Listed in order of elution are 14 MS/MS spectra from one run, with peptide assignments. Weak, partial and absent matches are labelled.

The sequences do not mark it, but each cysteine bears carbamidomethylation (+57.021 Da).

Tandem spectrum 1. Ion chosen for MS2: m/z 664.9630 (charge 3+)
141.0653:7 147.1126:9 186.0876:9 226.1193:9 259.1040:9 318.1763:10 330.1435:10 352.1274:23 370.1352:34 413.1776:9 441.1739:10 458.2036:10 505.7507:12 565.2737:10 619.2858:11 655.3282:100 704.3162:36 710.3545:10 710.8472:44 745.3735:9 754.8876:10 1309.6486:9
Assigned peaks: 147.11 = y1 | 318.18 = y3 | 704.32 = y13++ | 186.09 = b3 | 458.20 = b6 | 745.37 = y8-H3PO4 | 413.18 = y8-H2O++ | 505.75 = y10-H3PO4++ | 1309.65 = y13-H3PO4 | 655.33 = y13-H3PO4++ | 370.14 = b5-NH3 | 441.17 = b6-NH3 | 226.12 = QP internal | 259.10 = GSN internal | 330.14 = GSNA internal | 565.27 = PTTHQ internal
Possible peptides:
- AGGSNAQPTTHQS(ph)TGSLGNK, very low
- AGGSNAQPTTHQSTGS(ph)LGNK, very low
- AGGSNAQPTTHQST(ph)GSLGNK, very low
Too few site-determining ions to place the modification firmly.
Protein match: Secretory carrier-associated membrane protein (scm-1, G5EED5)
Protein's organism: Caenorhabditis elegans
Measured neutral mass: 1991.867 Da

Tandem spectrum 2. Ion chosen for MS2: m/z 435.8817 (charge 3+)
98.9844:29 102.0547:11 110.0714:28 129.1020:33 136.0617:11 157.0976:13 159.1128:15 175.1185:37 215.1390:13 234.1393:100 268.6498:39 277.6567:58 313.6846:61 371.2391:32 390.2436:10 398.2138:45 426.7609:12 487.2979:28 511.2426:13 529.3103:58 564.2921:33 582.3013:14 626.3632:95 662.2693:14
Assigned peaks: 175.12 = y1 | 371.24 = y3 | 529.31 = y5 | 626.36 = y6 | 313.68 = y6++ | 398.21 = b4-H3PO4 | 582.30 = b6-H3PO4 | 662.27 = b6-H2O
Possible peptides:
- RTAS(ph)PSPSAPVR, moderate
- RT(ph)ASPSPSAPVR, very low
Too few site-determining ions to place the modification firmly.
Protein match: Hemiasterlin resistant protein 1 (har-1, Q09254)
Protein's organism: Caenorhabditis elegans
Measured neutral mass: 1304.623 Da

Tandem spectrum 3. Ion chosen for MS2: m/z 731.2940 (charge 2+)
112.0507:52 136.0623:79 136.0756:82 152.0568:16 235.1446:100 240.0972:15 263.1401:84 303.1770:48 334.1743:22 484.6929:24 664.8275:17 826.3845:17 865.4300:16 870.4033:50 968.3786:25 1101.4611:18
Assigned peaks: 303.18 = y2 | 968.38 = y8 | 484.69 = y8++ | 263.14 = b2 | 334.17 = b3 | 870.40 = y8-H3PO4 | 1101.46 = y10-H3PO4 | 235.14 = a2 | 136.08 = immonium Y
Possible peptides:
- YVACPQTS(ph)GDQR, low
- YVACPQT(ph)SGDQR, very low
Too few site-determining ions to place the modification firmly.
Protein match: Calmodulin-binding transcription activator homolog 1 (camt-1, H2KY84)
Protein's organism: Caenorhabditis elegans
Measured neutral mass: 1460.573 Da

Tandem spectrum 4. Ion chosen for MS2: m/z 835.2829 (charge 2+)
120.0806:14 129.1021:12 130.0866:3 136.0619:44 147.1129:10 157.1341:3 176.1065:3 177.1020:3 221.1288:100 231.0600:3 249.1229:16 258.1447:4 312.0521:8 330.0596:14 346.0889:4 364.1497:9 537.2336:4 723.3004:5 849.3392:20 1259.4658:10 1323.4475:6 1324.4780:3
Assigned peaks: 147.11 = y1 | 537.23 = y4 | 723.30 = y6 | 249.12 = b2 | 364.15 = b3 | 129.10 = y1-H2O | 130.09 = y1-NH3 | 258.14 = y2-H2O | 849.34 = y8-H3PO4 | 221.13 = a2 | 231.06 = DD internal | 346.09 = DDD internal | 120.08 = immonium F
Possible peptides:
- TFDDDEGS(ph)GENM(ox)EK, high
Matched intensity: 69%
Cleavages seen: 5 of 13
Protein match: Patronin (microtubule-binding protein) homolog (ptrn-1, U4PAZ9)
Protein's organism: Caenorhabditis elegans
Measured neutral mass: 1668.551 Da

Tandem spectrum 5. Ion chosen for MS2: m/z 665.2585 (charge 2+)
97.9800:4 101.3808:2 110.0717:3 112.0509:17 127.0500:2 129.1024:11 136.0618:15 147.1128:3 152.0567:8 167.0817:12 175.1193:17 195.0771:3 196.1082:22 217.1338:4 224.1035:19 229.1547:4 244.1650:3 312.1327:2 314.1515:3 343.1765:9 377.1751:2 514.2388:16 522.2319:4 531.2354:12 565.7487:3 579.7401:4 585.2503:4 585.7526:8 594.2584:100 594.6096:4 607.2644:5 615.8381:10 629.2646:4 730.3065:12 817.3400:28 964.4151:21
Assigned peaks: 175.12 = y1 | 377.18 = y3 | 514.24 = y4 | 629.26 = y5 | 730.31 = y6 | 817.34 = y7 | 964.42 = y8 | 531.24 = y9++ | 522.23 = y9-H2O++ | 565.75 = y10-H3PO4++ | 110.07 = immonium H
Possible peptides:
- TS(ph)PFSTDHSDR, high
Matched intensity: 31%
Cleavages seen: 8 of 10
Protein match: Nuclear receptor domain-containing protein (CELE_T05B9.1, Q22215)
Protein's organism: Caenorhabditis elegans
Measured neutral mass: 1328.502 Da

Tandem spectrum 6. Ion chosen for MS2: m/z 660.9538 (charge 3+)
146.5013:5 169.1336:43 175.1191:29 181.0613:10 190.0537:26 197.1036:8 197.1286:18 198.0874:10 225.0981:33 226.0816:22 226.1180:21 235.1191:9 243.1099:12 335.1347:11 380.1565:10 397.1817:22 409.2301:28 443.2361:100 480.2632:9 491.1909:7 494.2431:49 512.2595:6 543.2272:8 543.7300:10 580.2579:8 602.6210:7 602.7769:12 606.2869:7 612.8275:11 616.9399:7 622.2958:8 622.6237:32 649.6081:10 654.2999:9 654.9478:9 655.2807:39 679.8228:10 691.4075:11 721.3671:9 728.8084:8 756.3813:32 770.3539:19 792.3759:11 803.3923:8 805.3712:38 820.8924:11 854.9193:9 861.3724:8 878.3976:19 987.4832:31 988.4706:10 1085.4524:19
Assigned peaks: 175.12 = y1 | 443.24 = y4 | 1085.45 = y10 | 543.23 = y10++ | 655.28 = y12++ | 728.81 = y13++ | 243.11 = b2 | 397.18 = b4 | 512.26 = y5-H3PO4 | 803.39 = y8-H3PO4 | 987.48 = y10-H3PO4 | 494.24 = y10-H3PO4++ | 606.29 = y12-H3PO4++ | 679.82 = y13-H3PO4++ | 792.38 = y15-H3PO4++ | 820.89 = y16-H3PO4++ | 861.37 = y16-NH3++ | 225.10 = b2-H2O | 226.08 = b2-NH3 | 380.16 = b4-NH3 | 654.30 = b6-H2O | 878.40 = b8-H2O | 654.95 = precursor-H2O+++ | 226.12 = PQ internal | 235.12 = HP internal | 543.73 = y10++ 13C
Possible peptides:
- QNGPQFSHPSGPHS(ph)PGNR, very high
Matched intensity: 57%
Cleavages seen: 7 of 17
Protein match: Protein PAT1 homolog 1 (patr-1, Q20374)
Protein's organism: Caenorhabditis elegans
Measured neutral mass: 1979.840 Da

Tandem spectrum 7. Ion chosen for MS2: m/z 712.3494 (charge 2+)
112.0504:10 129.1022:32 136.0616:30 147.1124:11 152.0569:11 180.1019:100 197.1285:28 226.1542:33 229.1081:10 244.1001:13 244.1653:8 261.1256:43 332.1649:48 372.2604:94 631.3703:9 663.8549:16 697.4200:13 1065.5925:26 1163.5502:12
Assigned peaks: 147.11 = y1 | 372.26 = y3 | 697.42 = y6 | 1163.55 = y10 | 261.13 = b2 | 332.16 = b3 | 129.10 = y1-H2O | 1065.59 = y10-H3PO4 | 197.13 = b2-CH4SO | 226.15 = PK internal
Possible peptides:
- LM(ox)AVES(ph)PEVPKK, high
Matched intensity: 62%
Cleavages seen: 5 of 11
Protein match: Moesin/ezrin/radixin homolog 1 (frm-1, G5EEG8)
Protein's organism: Caenorhabditis elegans
Measured neutral mass: 1422.684 Da

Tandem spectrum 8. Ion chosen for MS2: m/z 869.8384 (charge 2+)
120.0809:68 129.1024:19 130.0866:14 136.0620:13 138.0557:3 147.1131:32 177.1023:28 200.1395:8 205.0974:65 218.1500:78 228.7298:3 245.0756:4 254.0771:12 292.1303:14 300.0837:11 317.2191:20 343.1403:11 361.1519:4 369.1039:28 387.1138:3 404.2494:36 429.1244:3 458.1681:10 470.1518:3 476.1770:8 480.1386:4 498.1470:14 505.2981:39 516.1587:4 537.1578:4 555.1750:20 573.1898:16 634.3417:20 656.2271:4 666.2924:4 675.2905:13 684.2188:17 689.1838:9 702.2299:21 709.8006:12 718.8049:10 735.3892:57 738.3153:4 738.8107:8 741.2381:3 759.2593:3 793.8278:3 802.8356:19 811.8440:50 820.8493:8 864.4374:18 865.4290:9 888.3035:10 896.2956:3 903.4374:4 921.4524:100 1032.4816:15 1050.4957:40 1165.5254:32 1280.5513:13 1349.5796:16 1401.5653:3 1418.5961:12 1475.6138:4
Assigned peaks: 147.11 = y1 | 218.15 = y2 | 317.22 = y3 | 404.25 = y4 | 505.30 = y5 | 634.34 = y6 | 735.39 = y7 | 864.44 = y8 | 921.45 = y9 | 1050.50 = y10 | 1165.53 = y11 | 1280.55 = y12 | 205.10 = b2 | 292.13 = b3 | 689.18 = b6 | 129.10 = y1-H2O | 130.09 = y1-NH3 | 200.14 = y2-H2O | 903.44 = y9-H2O | 1032.48 = y10-H2O | 1349.58 = y13-H3PO4 | 675.29 = y13-H3PO4++ | 718.80 = y14-H3PO4++ | 361.15 = b4-H3PO4 | 476.18 = b5-H3PO4 | 177.10 = a2 | 820.85 = precursor-H3PO4++ | 245.08 = DE internal | 120.08 = immonium F
Possible peptides:
- FGSS(ph)DDEGETETSVAK, very high
Matched intensity: 69%
Cleavages seen: 14 of 15
Protein match: Uncharacterized protein ZC262.2 (ZC262.2, P34594)
Protein's organism: Caenorhabditis elegans
Measured neutral mass: 1737.662 Da

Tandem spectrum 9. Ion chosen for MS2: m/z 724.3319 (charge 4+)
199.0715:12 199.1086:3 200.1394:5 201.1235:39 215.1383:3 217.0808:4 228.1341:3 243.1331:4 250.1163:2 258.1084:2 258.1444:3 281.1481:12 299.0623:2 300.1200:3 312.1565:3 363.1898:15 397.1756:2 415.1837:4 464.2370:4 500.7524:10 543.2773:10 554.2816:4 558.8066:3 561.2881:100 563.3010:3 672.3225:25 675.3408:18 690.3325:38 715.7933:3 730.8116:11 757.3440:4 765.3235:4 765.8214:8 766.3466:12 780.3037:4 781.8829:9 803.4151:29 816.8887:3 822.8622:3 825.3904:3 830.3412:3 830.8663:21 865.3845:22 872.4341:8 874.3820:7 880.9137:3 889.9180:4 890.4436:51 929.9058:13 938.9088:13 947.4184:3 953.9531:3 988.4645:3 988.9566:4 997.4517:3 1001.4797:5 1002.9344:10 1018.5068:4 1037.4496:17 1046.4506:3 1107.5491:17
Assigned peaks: 363.19 = y3 | 464.24 = y4 | 561.29 = y5 | 281.15 = y5++ | 690.33 = y6 | 803.42 = y7 | 890.44 = y8 | 1018.51 = y9 | 201.12 = b2 | 766.35 = b13++ | 830.87 = b14++ | 874.38 = b15++ | 938.91 = b16++ | 1002.93 = b17++ | 1046.45 = b18++ | 258.14 = y2-H2O | 543.28 = y5-H2O | 672.32 = y6-H2O | 872.43 = y8-H2O | 1001.48 = y9-NH3 | 500.75 = y9-H2O++ | 1107.55 = b10-H3PO4 | 554.28 = b10-H3PO4++ | 757.34 = b13-H2O++ | 781.88 = b14-H3PO4++ | 825.39 = b15-H3PO4++ | 865.38 = b15-H2O++ | 889.92 = b16-H3PO4++ | 929.91 = b16-H2O++ | 953.95 = b17-H3PO4++ | 997.45 = b18-H3PO4++ | 1037.45 = b18-H2O++ | 199.07 = ES-H2O internal | 199.11 = PT internal | 215.14 = LE-CO internal | 217.08 = ES internal | 243.13 = LE internal | 258.11 = QE internal | 415.18 = EPTS internal
Possible peptides:
- SIVSTEHRQS(ph)PTQESEQSLEPTSEK, low
- SIVS(ph)TEHRQSPTQESEQSLEPTSEK, very low
- SIVST(ph)EHRQSPTQESEQSLEPTSEK, very low
Too few site-determining ions to place the modification firmly.
Protein match: AO13 ankyrin (unc-44, Q17343)
Protein's organism: Caenorhabditis elegans
Measured neutral mass: 2893.298 Da

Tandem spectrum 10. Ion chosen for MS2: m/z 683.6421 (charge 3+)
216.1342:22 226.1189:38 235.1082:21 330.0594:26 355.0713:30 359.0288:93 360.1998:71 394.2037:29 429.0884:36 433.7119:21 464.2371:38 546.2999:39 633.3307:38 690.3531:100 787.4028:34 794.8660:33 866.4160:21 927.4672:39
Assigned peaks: 360.20 = y4 | 546.30 = y6 | 633.33 = y7 | 690.35 = y8 | 787.40 = y9 | 394.20 = y9++ | 235.11 = b2 | 866.42 = b7 | 433.71 = b7++ | 927.47 = y11-H3PO4 | 464.24 = y11-H3PO4++ | 794.87 = y17-H3PO4++ | 216.13 = SK internal | 226.12 = PQ internal
Possible peptides:
- FSKPQYDSAAS(ph)PGSSVAGGR, high
Matched intensity: 75%
Cleavages seen: 7 of 19
Protein match: HEAT repeat-containing protein 1 homolog (toe-1, Q23495)
Protein's organism: Caenorhabditis elegans
Measured neutral mass: 2047.904 Da

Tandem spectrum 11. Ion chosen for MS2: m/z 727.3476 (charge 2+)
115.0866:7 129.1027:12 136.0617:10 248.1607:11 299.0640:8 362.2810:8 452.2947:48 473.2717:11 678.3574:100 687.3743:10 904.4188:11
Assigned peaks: 248.16 = y2 | 473.27 = y4 | 904.42 = y8 | 129.10 = y1-H2O | 452.29 = b4-H3PO4 | 678.36 = precursor-H3PO4++
Possible peptides:
- RIS(ph)IPSCSPQTK, high
Matched intensity: 82%
Cleavages seen: 3 of 11
Protein match: G-protein coupled receptors family 3 profile domain-containing protein (gpr-158, O45500)
Protein's organism: Caenorhabditis elegans
Measured neutral mass: 1452.681 Da

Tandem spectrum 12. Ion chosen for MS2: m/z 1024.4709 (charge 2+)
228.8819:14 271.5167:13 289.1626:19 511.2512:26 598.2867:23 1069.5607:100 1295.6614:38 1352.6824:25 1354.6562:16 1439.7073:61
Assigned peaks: 289.16 = y2 | 1069.56 = y10 | 1295.66 = y12 | 1352.68 = y13 | 1439.71 = y14 | 511.25 = b6-H3PO4 | 598.29 = b7-H3PO4
Possible peptides:
- SSAS(ph)PVSGPEPPTSAVVENR, moderate
- S(ph)SASPVSGPEPPTSAVVENR, very low
- SS(ph)ASPVSGPEPPTSAVVENR, very low
Too few site-determining ions to place the modification firmly.
Protein match: Bromo domain-containing protein (bet-2, Q20947)
Protein's organism: Caenorhabditis elegans
Measured neutral mass: 2046.927 Da

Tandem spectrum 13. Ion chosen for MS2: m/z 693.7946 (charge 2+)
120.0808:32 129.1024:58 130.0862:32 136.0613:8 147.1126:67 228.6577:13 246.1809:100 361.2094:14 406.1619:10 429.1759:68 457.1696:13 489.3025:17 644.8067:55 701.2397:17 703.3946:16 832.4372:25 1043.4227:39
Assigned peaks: 147.11 = y1 | 246.18 = y2 | 361.21 = y3 | 489.30 = y4 | 703.39 = y6 | 832.44 = y7 | 129.10 = y1-H2O | 130.09 = y1-NH3 | 457.17 = b4-H3PO4 | 701.24 = b6-H3PO4 | 1043.42 = b9-H3PO4 | 644.81 = precursor-H3PO4++ | 120.08 = immonium F
Possible peptides:
- (pyro)-QES(ph)FEDVKDVK, very high
Matched intensity: 83%
Cleavages seen: 6 of 10
Protein match: Transcription factor sma-9 (sma-9, Q7JM44)
Protein's organism: Caenorhabditis elegans
Measured neutral mass: 1385.575 Da

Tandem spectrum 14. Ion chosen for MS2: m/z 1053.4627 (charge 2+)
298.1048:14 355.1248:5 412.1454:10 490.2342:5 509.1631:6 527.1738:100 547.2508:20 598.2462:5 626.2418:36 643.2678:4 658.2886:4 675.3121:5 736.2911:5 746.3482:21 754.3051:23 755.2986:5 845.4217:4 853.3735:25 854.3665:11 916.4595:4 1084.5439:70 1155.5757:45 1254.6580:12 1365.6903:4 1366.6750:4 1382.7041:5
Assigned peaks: 490.23 = y4 | 547.25 = y5 | 675.31 = y6 | 746.35 = y7 | 845.42 = y8 | 916.46 = y9 | 1084.54 = y11 | 1155.58 = y12 | 1254.66 = y13 | 1382.70 = y14 | 658.29 = y6-NH3 | 1365.69 = y14-NH3 | 298.10 = b3-H3PO4 | 355.12 = b4-H3PO4 | 412.15 = b5-H3PO4 | 527.17 = b6-H3PO4 | 626.24 = b7-H3PO4 | 754.31 = b8-H3PO4 | 853.37 = b9-H3PO4
Possible peptides:
- (ac)-S(ph)DAGGDVQVAPAAVAQGPMDK, very high
Matched intensity: 91%
Cleavages seen: 10 of 20
Protein match: Small ribosomal subunit protein eS12 (rps-12, P49196)
Protein's organism: Caenorhabditis elegans
Measured neutral mass: 2104.911 Da

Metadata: Derived from Caenorhabditis elegans. Young adult worms sonicated in PTS buffer; biotinylated proteins enriched on streptavidin agarose; reduced, alkylated, trypsin digested, detergent removed, C18 desalted. The digestion used trypsin. Tandem mass spectra were obtained on Q Exactive HF by means of HCD fragmentation.